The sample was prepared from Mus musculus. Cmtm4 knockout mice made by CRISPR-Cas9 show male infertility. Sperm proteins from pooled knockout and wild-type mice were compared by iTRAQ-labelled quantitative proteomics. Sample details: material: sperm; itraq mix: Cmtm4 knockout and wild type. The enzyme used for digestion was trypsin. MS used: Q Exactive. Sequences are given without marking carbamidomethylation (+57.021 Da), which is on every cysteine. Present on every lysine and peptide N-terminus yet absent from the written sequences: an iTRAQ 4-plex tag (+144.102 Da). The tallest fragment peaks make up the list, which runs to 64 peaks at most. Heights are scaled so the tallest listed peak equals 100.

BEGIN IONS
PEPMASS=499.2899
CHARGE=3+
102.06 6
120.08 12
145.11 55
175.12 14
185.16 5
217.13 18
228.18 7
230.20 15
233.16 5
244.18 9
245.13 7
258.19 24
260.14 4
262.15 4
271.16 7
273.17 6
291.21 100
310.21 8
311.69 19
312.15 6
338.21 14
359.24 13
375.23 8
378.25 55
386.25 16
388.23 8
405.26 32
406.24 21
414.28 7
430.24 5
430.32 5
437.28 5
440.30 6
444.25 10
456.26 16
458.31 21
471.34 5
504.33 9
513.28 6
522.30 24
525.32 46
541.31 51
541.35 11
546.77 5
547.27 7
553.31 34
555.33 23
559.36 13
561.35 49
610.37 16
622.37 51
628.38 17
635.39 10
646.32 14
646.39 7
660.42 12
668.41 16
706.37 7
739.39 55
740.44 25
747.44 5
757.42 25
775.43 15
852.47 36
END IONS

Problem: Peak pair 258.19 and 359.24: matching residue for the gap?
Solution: For a gap of 101.05, the match is threonine (T), with residue mass 101.05.

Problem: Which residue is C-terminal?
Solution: It is lysine (K).

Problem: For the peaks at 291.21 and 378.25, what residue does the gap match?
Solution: The interval measures 87.04 and matches serine (S), residue mass 87.03.

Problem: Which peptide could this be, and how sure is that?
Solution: ITVTSEVPFSK 99%

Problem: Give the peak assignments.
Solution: {"immonium E": 102.06, "immonium F": 120.08, "whole tag": 145.11, "a1": 230.20, "b1": 258.19, "y1": 291.21, "y4(2+)": 311.69, "b2": 359.24, "y2": 378.25, "a3": 430.32, "b3-18": 440.30, "b3": 458.31, "y3": 525.32, "b4-18": 541.35, "b4": 559.36, "y4": 622.37, "b5-18": 628.38, "b5": 646.39, "a6": 747.44, "b6-18": 757.42, "b6": 775.43}

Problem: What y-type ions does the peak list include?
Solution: y1, y2, y3 and y4.

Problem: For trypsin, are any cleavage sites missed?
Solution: The peptide contains none.